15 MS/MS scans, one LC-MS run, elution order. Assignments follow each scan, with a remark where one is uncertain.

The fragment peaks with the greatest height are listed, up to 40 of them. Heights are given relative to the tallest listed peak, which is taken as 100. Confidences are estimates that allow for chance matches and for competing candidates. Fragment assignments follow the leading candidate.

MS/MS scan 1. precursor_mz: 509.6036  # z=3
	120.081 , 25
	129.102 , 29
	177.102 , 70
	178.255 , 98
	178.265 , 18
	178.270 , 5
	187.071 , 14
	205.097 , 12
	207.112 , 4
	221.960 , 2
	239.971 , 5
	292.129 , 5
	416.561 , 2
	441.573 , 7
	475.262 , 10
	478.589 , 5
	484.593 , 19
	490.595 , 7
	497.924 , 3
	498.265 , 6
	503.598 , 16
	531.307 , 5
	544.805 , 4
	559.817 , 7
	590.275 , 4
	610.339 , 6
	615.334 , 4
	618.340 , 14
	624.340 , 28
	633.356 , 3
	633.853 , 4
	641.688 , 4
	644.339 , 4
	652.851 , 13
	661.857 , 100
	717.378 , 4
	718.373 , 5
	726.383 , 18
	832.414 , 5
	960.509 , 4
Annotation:
- 590.28: y6
- 718.37: y7 +K
- 832.41: y8 +N
- 960.51: y9 +K
- 544.81: y10++ +K
- 618.34: y11++ +F
- 441.57: y12+++ +S
- 490.60: y13+++ +F
- 205.10: b2 +GF
- 292.13: b3 +S
- 633.36: b11++
- 661.86: b12++ +G
- 726.38: b13++ +E
- 187.07: y2-H2O
- 652.85: b12-H2O++
- 717.38: b13-H2O++
- 177.10: a2
- 503.60: precursor-H2O+++
- 120.08: imm. F
Peptide call: GFSFKKNKKEAGEG (99%)

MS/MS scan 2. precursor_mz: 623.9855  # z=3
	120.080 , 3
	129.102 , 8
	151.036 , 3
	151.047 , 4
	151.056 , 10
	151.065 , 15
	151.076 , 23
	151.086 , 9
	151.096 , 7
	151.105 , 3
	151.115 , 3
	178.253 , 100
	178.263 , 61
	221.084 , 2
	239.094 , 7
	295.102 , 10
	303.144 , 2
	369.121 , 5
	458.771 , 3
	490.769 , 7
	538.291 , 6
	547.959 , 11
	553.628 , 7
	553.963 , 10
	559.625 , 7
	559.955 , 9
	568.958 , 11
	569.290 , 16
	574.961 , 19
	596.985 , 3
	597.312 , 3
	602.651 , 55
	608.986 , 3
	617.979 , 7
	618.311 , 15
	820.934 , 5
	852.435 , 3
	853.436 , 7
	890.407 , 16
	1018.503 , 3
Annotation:
- 303.14: y2 +HF
- 890.41: y8
- 1018.50: y9 +K
- 852.44: b7
- 490.77: b8++ +K
- 602.65: precursor-CH4SO+++
- 617.98: precursor-H2O+++
- 618.31: precursor-NH3+++
- 120.08: imm. F
Peptide call: KSRM[Oxidation]YVAKGSARESHF (60%)

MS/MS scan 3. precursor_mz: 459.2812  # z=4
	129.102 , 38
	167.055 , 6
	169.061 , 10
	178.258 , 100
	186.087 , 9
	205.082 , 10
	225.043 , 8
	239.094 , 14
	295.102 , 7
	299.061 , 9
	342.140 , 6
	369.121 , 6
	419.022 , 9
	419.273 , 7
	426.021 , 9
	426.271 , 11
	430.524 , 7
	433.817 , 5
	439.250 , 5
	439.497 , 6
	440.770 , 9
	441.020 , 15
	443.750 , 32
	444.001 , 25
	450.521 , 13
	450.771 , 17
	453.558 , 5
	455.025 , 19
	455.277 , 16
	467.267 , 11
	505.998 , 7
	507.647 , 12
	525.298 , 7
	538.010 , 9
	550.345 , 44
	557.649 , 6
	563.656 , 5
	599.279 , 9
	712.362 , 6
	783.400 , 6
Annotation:
- 205.08: y2 +AD
- 342.14: y3 +H
- 599.28: y5 +EK
- 712.36: y6 +L
- 783.40: y7 +A
- 507.65: y13+++
- 550.35: y14+++ +K
- 186.09: b2 +GQ
- 169.06: b2-NH3
- 455.03: precursor-NH3++++
- 455.28: precursor-NH3++++ iso1
Peptide call: GQKVRLLKKALEKHAD (90%)

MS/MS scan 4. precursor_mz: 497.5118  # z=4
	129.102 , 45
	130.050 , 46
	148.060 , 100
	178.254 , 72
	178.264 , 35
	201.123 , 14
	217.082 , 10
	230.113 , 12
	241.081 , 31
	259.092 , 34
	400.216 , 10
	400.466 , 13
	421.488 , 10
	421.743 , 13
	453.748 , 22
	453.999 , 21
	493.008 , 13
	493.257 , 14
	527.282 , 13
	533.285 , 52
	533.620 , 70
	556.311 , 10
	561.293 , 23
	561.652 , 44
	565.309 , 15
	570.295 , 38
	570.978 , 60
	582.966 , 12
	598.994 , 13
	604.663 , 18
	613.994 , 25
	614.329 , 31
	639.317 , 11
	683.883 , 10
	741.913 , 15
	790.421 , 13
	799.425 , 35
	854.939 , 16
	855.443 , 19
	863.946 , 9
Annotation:
- 148.06: y1 +E
- 217.08: b2 +TD
- 741.91: b12++
- 799.43: b13++ +D
- 533.29: b13+++
- 570.98: b14+++ +I
- 613.99: b15+++ +E
- 130.05: y1-H2O
- 259.09: y2-H2O
- 790.42: b13-H2O++
- 493.01: precursor-H2O++++
- 493.26: precursor-NH3++++
- 533.62: b13+++ iso1
- 614.33: b15+++ iso1
Peptide call: TDKHFREKLQKADIEE (90%)

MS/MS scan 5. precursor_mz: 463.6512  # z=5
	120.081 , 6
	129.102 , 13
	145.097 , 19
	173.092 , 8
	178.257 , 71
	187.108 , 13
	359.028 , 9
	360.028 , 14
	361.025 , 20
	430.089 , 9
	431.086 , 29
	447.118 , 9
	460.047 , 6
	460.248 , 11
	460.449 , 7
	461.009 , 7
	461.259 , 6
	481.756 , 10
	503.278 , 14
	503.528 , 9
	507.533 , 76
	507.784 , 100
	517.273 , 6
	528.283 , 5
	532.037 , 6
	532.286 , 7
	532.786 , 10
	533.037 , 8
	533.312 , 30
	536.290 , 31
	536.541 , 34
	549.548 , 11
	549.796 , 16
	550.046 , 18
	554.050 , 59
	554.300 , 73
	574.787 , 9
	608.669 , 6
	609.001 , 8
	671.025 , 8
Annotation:
- 187.11: y2 +PA
- 533.31: y10++
- 173.09: b2 +TA
- 145.10: a2
- 460.05: precursor-H2O^5
- 460.25: precursor-NH3^5
- 120.08: imm. F
- 460.45: precursor-NH3^5 iso1
Peptide call: TADHRFLRHDGRLVARPEPA (60%)

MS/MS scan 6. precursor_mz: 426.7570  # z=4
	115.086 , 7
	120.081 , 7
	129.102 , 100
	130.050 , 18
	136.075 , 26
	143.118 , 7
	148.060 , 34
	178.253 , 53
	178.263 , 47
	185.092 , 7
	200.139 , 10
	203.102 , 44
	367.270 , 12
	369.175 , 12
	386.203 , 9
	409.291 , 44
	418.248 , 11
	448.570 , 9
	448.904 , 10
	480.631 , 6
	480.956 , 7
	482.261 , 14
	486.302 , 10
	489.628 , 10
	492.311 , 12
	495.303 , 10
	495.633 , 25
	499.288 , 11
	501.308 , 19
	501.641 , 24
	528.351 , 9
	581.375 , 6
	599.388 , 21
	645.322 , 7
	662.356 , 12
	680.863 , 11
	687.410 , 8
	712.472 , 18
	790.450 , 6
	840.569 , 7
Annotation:
- 203.10: y2 +PS
- 386.20: b3 +KEQ
- 499.29: b4 +I
- 662.36: b5 +Y
- 790.45: b6 +K
- 501.31: b13+++
- 185.09: y2-H2O
- 369.18: b3-NH3
- 482.26: b4-NH3
- 645.32: b5-NH3
- 136.08: imm. Y
- 501.64: b13+++ iso1
Peptide call: KEQIYKLAKKGLTPS (90%)

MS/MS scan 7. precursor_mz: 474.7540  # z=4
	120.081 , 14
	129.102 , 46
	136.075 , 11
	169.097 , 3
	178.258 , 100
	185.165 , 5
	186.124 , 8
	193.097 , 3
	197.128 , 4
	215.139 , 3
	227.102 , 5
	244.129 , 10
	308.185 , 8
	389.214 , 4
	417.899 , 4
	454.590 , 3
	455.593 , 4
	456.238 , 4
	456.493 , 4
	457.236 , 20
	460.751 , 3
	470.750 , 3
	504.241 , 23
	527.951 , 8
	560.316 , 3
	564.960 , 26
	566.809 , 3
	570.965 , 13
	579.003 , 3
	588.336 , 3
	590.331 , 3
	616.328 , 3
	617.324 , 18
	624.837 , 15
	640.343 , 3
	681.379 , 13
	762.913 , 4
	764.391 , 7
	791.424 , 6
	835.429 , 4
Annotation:
- 389.21: y3 +RVD
- 504.24: y4 +D
- 617.32: y5 +L
- 764.39: y6 +F
- 835.43: y7 +A
- 560.32: y9++ +RK
- 624.84: y10++ +E
- 681.38: y11++ +I
- 454.59: y11+++
- 762.91: y12++ +Y
- 791.42: y13++ +G
- 527.95: y13+++
- 570.97: y14+++ +E
- 186.12: b2 +GK
- 566.81: b10++
- 640.34: b11++ +F
- 616.33: y10-NH3++
- 169.10: b2-NH3
- 120.08: imm. F
- 136.08: imm. Y
Peptide call: GKEGYIERKAFLDRVD (99%)

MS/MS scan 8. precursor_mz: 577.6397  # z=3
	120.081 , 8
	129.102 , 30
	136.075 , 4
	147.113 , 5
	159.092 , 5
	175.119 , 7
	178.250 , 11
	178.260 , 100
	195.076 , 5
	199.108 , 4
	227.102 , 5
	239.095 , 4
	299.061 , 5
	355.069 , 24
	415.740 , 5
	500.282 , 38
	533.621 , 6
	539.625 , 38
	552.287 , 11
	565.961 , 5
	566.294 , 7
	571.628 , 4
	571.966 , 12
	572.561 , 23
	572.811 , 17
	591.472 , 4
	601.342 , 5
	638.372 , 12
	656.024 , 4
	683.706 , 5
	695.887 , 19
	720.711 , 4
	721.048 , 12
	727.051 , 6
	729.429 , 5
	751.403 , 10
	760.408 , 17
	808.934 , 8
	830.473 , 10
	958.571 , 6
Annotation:
- 175.12: y1 +R
- 500.28: y4 +PLD
- 729.43: y6 +TK
- 830.47: y7 +T
- 415.74: y7++
- 958.57: y8 +K
- 638.37: y11++ +GFI
- 695.89: y12++ +D
- 760.41: y13++ +E
- 808.93: y14++ +P
- 539.63: y14+++
- 751.40: y13-H2O++
- 195.08: b2-NH3
- 571.97: precursor-NH3+++
- 120.08: imm. F
Peptide call: NPEDGFIKTTKPLDR (99%)

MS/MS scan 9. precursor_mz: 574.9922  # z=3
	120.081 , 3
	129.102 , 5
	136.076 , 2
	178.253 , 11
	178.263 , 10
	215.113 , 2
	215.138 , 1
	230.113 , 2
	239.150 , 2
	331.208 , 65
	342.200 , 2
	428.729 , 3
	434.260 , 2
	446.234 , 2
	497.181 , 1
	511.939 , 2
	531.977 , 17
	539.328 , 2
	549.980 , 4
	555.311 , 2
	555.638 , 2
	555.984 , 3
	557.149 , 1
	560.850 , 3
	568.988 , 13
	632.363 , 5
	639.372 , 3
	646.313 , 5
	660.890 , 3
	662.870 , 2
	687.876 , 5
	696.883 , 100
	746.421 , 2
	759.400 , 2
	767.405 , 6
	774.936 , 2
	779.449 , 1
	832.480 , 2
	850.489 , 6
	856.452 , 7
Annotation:
- 331.21: y3 +VRG
- 446.23: y4 +D
- 646.31: y6 +AE
- 759.40: y7 +L
- 856.45: y8 +P
- 428.73: y8++
- 662.87: y12++
- 531.98: y14+++ +LR
- 342.20: b5++
- 434.26: b7++ +LA
- 539.33: b9++ +PL
- 639.37: b11++ +AE
- 696.88: b12++ +D
- 746.42: b13++ +V
- 215.11: y2-NH3
- 779.45: b6-NH3
- 850.49: b7-NH3
- 687.88: b12-H2O++
- 215.14: a2
- 568.99: precursor-H2O+++
Peptide call: ELRQRLAPLAEDVRG (99%)

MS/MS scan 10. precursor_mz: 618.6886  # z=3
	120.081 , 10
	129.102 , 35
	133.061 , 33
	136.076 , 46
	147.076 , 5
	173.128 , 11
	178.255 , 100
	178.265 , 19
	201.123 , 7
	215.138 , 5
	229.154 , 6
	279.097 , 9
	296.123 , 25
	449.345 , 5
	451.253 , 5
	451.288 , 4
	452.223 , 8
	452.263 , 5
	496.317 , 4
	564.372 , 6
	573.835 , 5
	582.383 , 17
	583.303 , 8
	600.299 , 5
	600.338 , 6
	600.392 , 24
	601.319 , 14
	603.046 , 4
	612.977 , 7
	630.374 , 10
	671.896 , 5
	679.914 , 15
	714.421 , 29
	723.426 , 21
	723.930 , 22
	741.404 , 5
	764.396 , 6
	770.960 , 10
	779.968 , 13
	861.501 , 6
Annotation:
- 133.06: y1 +N
- 296.12: y2 +Y
- 201.12: b2 +TV
- 573.84: b11++
- 630.37: b12++ +L
- 679.91: b13++ +V
- 723.43: b14++ +S
- 779.97: b15++ +I
- 861.50: b16++ +Y
- 279.10: y2-NH3
- 714.42: b14-H2O++
- 770.96: b15-H2O++
- 173.13: a2
- 120.08: imm. F
- 136.08: imm. Y
- 723.93: b14++ iso1
Peptide call: TVKAKKGSQAFLVSIYN (90%)

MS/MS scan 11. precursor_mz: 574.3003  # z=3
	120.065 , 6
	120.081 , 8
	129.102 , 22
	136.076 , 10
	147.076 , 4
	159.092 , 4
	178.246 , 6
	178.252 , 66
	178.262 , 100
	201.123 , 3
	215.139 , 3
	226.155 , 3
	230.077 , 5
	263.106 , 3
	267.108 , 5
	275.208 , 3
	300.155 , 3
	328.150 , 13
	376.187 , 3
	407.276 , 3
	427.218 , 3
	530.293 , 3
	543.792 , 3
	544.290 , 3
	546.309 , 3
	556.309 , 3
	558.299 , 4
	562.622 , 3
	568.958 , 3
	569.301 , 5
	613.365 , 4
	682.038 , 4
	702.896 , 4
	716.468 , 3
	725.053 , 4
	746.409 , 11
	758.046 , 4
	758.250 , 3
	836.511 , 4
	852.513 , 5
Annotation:
- 275.21: y2 +KK
- 716.47: y6
- 702.90: y12++
- 746.41: y13++ +S
- 230.08: b2 +DN
- 129.10: y1-H2O
- 159.09: imm. W
Peptide call: DNSDWSKTATNIIKK (90%)

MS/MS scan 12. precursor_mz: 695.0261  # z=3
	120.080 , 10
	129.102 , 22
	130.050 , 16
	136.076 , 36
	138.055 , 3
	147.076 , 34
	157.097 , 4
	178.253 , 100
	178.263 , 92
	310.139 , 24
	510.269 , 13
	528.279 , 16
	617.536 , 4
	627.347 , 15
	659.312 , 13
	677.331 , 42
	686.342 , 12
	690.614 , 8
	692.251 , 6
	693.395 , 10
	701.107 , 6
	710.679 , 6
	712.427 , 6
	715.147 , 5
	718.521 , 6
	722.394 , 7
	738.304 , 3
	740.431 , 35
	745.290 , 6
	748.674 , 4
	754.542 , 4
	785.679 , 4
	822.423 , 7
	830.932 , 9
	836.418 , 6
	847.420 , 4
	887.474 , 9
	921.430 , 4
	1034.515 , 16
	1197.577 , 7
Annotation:
- 147.08: y1 +Q
- 310.14: y2 +Y
- 528.28: b5
- 627.35: b6 +V
- 740.43: b7 +I
- 830.93: b15++
- 887.47: b16++ +I
- 130.05: y1-NH3
- 510.27: b5-H2O
- 822.42: b15-NH3++
- 157.10: a2
- 136.08: imm. Y
Peptide call: SPTNKVIPTSSEKYQIYQ (90%)

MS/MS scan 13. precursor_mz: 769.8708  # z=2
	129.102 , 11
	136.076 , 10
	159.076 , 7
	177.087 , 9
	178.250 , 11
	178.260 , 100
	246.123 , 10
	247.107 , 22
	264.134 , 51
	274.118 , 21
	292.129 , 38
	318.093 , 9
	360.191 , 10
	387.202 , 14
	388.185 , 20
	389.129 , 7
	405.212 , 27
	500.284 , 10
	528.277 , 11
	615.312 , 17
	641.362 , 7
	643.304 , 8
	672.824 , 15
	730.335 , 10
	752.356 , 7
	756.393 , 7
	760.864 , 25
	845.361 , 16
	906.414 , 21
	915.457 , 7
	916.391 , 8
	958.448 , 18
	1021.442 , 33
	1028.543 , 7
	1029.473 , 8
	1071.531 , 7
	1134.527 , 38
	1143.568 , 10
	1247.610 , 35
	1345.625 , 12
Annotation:
- 177.09: y2 +AS
- 906.41: y9
- 1021.44: y10 +D
- 1134.53: y11 +I
- 292.13: b2 +QY
- 405.21: b3 +I
- 159.08: y2-H2O
- 274.12: b2-H2O
- 387.20: b3-H2O
- 388.19: b3-NH3
- 500.28: b4-H2O
- 615.31: b5-H2O
- 730.34: b6-NH3
- 915.46: b8-NH3
- 1028.54: b9-NH3
- 1143.57: b10-NH3
- 1345.63: b12-NH3
- 672.82: b12-H2O++
- 264.13: a2
- 760.86: precursor-H2O++
- 318.09: int. DSD
- 389.13: int. DSDA
- 136.08: imm. Y
Peptide call: QYIIDNKGIDSDAS (90%)

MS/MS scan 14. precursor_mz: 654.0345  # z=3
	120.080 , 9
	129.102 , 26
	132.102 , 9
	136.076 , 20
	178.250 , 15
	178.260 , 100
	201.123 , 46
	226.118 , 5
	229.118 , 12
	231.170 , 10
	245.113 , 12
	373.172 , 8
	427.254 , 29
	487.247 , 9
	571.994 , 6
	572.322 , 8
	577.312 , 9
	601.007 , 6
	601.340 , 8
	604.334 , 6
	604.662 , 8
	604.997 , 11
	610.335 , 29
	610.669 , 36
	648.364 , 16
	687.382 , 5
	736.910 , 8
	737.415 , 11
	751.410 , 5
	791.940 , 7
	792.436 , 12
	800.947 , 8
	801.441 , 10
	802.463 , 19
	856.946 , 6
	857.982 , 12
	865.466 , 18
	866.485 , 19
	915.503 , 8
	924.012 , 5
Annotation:
- 132.10: y1 +I
- 231.17: y2 +V
- 802.46: y13++
- 866.49: y14++ +Q
- 229.12: b2 +DL
- 865.47: b14++
- 857.98: y14-NH3++
- 856.95: b14-NH3++
- 201.12: a2
- 648.36: precursor-NH3+++
- 120.08: imm. F
Peptide call: DLQNFLKKENKNEKVI (90%)

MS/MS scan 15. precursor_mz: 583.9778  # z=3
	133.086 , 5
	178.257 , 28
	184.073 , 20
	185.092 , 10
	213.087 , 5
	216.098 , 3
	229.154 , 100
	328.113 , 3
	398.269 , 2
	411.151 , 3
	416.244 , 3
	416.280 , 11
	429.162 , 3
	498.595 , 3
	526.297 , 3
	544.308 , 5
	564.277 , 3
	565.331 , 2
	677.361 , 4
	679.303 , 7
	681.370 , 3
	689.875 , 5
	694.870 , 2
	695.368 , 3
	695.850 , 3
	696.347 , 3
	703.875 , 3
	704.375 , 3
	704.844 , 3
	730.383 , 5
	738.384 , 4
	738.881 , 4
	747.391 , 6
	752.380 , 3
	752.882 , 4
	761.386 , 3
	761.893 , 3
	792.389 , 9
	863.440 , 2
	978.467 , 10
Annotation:
- 229.15: y2 +PL
- 213.09: b2 +DP
- 328.11: b3 +D
- 429.16: b4 +T
- 679.30: b6 +LH
- 792.39: b7 +I
- 978.47: b8 +W
- 704.84: b12++
- 761.39: b13++ +L
- 411.15: b4-H2O
- 752.38: b13-H2O++
- 185.09: a2
- 216.10: int. TN
- 564.28: int. PDTLH
- 677.36: int. PDTLHI
- 752.88: b13-H2O++ iso1
- 761.89: b13++ iso1
Peptide call: DPDTLHIWKTNSLPL (99%)

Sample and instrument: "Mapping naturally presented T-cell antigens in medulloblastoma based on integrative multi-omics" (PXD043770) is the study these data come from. The sample analysed here came from Homo sapiens. Sample conditions: material: brain tumor tissue; clinical group: medulloblastoma; extract: HLA class II immunoprecipitation (Tü39 and L243). These peptides were analyzed without prior protease digestion. The instrument was Orbitrap Fusion Lumos, and the fragmentation method was HCD.